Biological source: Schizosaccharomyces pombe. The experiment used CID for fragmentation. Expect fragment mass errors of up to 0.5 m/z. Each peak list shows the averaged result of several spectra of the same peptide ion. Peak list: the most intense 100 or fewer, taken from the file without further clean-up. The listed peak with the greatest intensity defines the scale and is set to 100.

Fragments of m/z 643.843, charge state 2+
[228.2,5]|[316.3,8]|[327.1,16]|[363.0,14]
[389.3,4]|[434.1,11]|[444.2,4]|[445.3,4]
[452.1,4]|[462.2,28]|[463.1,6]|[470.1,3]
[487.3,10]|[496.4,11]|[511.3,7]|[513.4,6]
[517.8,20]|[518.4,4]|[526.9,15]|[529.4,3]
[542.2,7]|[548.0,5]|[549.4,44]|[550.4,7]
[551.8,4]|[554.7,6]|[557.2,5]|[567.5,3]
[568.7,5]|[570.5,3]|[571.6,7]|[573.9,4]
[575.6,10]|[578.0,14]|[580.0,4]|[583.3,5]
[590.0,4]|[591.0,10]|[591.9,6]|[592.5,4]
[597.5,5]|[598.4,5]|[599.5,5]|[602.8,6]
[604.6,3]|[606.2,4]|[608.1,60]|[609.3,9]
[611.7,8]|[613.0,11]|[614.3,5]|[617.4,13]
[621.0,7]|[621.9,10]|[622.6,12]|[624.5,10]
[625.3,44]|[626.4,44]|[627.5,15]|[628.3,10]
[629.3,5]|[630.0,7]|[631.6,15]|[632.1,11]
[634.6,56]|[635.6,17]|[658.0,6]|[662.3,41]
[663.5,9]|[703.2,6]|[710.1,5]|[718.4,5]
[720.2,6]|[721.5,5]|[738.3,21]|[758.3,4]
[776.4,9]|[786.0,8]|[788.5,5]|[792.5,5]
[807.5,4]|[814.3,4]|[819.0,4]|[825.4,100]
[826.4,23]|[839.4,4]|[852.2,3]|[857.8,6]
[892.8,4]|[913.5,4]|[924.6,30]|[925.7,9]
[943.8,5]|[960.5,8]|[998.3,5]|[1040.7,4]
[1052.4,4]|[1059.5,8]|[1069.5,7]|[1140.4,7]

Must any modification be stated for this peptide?
No, nothing to report.

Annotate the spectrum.
363.0: b3
444.2: b4-H2O
462.2: b4
463.1: b4 iso1
526.9: y9++
549.4: y5
550.4: y5 iso1
625.3: b5
634.6: precursor-H2O++
662.3: y6
738.3: b6
825.4: y7
826.4: y7 iso1
924.6: y8
925.7: y8 iso1
1069.5: b9

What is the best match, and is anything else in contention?
FSQVYLPYAAK
Match probability: 99%

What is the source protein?
DNA-directed RNA polymerase II subunit RPB2 (rpb2, Q02061), residues 1179 to 1189.

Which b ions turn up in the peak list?
b3, b4, b5, b6 and b9.

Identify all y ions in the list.
y5, y6, y7, y8 and y9.